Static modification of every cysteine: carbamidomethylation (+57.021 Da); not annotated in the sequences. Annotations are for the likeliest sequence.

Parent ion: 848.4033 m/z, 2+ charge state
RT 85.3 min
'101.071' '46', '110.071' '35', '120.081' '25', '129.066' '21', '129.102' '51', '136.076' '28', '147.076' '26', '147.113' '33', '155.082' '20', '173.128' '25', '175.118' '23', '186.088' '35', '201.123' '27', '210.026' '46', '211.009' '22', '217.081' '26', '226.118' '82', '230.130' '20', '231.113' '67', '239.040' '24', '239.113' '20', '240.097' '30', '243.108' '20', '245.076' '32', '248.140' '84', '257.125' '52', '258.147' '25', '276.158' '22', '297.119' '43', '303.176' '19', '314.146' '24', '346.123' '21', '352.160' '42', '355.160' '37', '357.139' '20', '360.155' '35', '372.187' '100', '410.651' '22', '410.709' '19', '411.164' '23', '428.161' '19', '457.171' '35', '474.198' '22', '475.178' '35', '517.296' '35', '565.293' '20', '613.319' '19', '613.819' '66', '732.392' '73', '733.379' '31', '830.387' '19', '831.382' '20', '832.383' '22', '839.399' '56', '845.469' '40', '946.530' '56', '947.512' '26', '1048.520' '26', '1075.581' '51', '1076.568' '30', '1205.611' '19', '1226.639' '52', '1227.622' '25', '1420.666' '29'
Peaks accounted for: 147.113 -> y1 +K, 276.158 -> y2 +E, 517.296 -> y4 +QL, 732.392 -> y6 +SQ, 845.469 -> y7 +L, 946.530 -> y8 +T, 1075.581 -> y9 +E, 1420.666 -> b12, 129.102 -> y1-H2O, 258.147 -> y2-H2O, 360.155 -> b3-NH3, 474.198 -> b4-H2O, 475.178 -> b4-NH3, 101.071 -> a1, 248.140 -> a2, 839.399 -> prec-H2O(2+), 346.123 -> internal TDE, 120.081 -> imm F
Suggested sequence: QFTDEETLSQQLEK (0.99)
PTMs: none | Elemental formula: C72H114N18O29 | Calculated mass: 1694.7999 Da | Mass error: -4.6 ppm | Explained intensity: 34% | Source protein: Casein kinase substrate phosphoprotein PP28 domain-containing protein (DPMN_035496, A0A9D4RKM8) | Protein positions: 19-32

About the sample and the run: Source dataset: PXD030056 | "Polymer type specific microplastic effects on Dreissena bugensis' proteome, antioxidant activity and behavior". Sample origin: Dreissena rostriformis bugensis. Sample details: material: digestive gland. The enzyme used for digestion was trypsin. Instrument for these spectra: Q Exactive HF-X.